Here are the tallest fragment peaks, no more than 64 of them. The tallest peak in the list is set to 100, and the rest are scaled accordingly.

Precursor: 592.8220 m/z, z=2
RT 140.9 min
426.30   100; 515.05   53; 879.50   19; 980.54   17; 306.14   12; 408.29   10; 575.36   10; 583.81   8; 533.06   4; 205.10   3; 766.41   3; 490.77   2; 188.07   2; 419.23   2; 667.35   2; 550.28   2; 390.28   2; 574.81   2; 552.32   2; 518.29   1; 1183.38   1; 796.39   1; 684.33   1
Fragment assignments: 205.10 y1 | 306.14 y2 | 419.23 y3 | 490.77 b8 2+ | 518.29 y4 | 552.32 b4 | 583.81 prec-H2O 2+ | 667.35 b5 | 766.41 b6 | 796.39 y6 | 879.50 b7 | 980.54 b8
Putative peptide: KLFYDVITW
Estimated probability: 99%
Mods: none; Elemental formula: C60H85N11O14; Explained intensity: 28%; Bonds covered: 6 of 8; Source protein: Membrane-bound glycerophospholipid O-acyltransferase 2 (MBOAT2, Q6ZWT7); Organism: Homo sapiens; Precursor neutral mass: 1183.629 Da; Stretches of unproven order: K1-F3

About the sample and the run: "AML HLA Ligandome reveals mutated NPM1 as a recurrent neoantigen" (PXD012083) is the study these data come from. organism=Homo sapiens. The sample: material: peripheral blood mononuclear cells; clinical group: acute myeloid leukemia; extract: HLA-bound peptides (immunoprecipitation). The samples were not digested with a protease. Fragmentation method: CID.